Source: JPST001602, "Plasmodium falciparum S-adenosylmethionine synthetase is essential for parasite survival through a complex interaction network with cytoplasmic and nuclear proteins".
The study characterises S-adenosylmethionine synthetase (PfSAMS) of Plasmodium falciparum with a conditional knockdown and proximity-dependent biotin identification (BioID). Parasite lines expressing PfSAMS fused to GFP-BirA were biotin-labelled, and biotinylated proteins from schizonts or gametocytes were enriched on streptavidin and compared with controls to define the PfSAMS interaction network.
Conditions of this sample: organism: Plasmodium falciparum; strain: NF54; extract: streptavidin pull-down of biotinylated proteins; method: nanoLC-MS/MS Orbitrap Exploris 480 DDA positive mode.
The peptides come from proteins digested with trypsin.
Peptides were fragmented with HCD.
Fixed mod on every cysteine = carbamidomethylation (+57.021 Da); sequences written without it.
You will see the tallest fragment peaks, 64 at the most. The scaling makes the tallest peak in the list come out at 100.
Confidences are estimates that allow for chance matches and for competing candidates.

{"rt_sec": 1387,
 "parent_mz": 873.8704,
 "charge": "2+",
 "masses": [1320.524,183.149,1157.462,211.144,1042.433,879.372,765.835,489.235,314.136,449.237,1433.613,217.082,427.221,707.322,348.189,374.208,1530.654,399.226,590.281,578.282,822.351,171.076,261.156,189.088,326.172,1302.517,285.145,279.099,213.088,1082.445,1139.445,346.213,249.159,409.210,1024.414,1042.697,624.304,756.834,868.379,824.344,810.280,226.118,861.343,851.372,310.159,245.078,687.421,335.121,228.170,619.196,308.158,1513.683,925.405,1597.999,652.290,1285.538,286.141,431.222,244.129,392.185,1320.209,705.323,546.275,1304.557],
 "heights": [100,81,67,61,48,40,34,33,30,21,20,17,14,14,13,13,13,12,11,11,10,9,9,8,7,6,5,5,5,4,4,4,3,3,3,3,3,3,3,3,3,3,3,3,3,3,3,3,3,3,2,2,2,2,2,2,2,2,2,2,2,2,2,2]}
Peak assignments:
y2 +NK 261.16
y3 +S 348.19
y4 +T 449.24
y5 +E 578.28
y6 +E 707.32
y7 +D 822.35
y8 +G 879.37
y9 +Y 1042.43
y10 +D 1157.46
y11 +Y 1320.52
y12 +L 1433.61
y13 +P 1530.65
y13(2+) 765.84
b2 +TD 217.08
b3 +P 314.14
b4 +L 427.22
b5 +Y 590.28
b7 +DY 868.38
b8 +G 925.41
y2-NH3 244.13
y4-H2O 431.22
y9-H2O 1024.41
y10-H2O 1139.45
y11-H2O 1302.52
y13-H2O(2+) 756.83
b4-H2O 409.21
a2 189.09
a3 286.14
a4 399.23
internal PL-CO 183.15
internal PL 211.14
internal DP 213.09
internal DE 245.08
internal YD 279.10
internal DPL 326.17
internal PLY 374.21
internal LYD 392.19
internal DPLY 489.24
Proposed peptides:
  TDPLYDYGDEETSNK | firm, 99%
Molecular formula: C74H107N17O32
Calculated mass: 1745.7268 Da
Intensity explained: 90%
Cleavages seen: 12 of 14
Residues the ladder does not order: T1-D2, N14-K15